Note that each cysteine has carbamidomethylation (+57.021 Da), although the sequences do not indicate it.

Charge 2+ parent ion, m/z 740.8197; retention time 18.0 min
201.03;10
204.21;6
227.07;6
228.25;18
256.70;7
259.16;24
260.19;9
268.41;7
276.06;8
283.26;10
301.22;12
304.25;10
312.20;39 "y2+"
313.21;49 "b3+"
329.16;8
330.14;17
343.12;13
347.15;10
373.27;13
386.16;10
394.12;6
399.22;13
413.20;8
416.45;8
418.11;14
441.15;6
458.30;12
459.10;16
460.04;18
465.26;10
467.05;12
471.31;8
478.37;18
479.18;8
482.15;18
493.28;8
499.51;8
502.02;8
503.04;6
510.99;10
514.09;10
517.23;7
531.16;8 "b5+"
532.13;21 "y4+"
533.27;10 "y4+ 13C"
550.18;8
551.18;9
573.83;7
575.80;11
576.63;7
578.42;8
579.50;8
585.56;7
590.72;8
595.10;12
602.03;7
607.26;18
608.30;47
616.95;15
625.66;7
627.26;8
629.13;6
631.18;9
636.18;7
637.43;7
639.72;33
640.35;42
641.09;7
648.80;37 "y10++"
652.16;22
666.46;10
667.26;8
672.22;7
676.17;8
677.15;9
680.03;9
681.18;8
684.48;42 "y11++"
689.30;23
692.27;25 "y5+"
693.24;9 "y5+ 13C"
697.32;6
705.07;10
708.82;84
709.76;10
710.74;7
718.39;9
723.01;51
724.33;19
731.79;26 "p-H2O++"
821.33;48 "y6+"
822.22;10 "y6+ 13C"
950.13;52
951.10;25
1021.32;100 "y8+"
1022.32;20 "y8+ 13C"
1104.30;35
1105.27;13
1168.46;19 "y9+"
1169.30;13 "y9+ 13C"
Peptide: LAQM(+15.99)AEECGYHR
Conf.: secure
Mods: oxidation on M4
Share of listed intensity explained: 29%
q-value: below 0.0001
Protein: N-acetyl-S-alkylcysteine monooxygenase (cmoO, O34846)
Taxon: Bacillus subtilis
Precursor neutral mass: 1479.625 Da

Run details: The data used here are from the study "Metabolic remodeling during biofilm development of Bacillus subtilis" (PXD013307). Species: Bacillus subtilis subsp. subtilis NCIB 3610 = ATCC 6051 = DSM 10. The protein sample was treated with trypsin for digestion. Fragmented using HCD. Expect fragment mass errors of up to 0.5 m/z.